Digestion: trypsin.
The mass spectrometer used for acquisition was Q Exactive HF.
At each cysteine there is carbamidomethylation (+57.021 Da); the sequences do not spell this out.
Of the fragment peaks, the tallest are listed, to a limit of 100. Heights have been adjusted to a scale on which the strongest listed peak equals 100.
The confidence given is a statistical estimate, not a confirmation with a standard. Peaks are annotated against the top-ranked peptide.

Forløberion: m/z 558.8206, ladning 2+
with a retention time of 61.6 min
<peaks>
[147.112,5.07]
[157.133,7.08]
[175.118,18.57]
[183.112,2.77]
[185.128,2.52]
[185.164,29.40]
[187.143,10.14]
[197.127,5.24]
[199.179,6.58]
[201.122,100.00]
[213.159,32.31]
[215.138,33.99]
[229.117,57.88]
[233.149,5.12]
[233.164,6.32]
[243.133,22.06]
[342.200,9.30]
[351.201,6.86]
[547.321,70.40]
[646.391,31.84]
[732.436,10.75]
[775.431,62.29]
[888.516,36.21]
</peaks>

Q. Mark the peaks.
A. y1+ +K 147.112; y3+ +GF 351.201; y5+ +PV 547.321; y6+ +V 646.391; y7+ +E 775.431; y8+ +I 888.516; b2+ +DL 229.117; b3+ +I 342.200; a2+ 201.122; internal VP 197.127; internal IE-CO 215.138; internal IE 243.133

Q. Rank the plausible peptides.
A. DLIEVPVGFK
P(correct): 99%

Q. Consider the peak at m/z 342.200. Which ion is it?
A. m/z 342.200 corresponds to b3+, i.e. the first 3 residues (DLI), charge 1+.

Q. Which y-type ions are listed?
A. y1, y3, y5, y6, y7 and y8.

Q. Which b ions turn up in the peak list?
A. b2 and b3.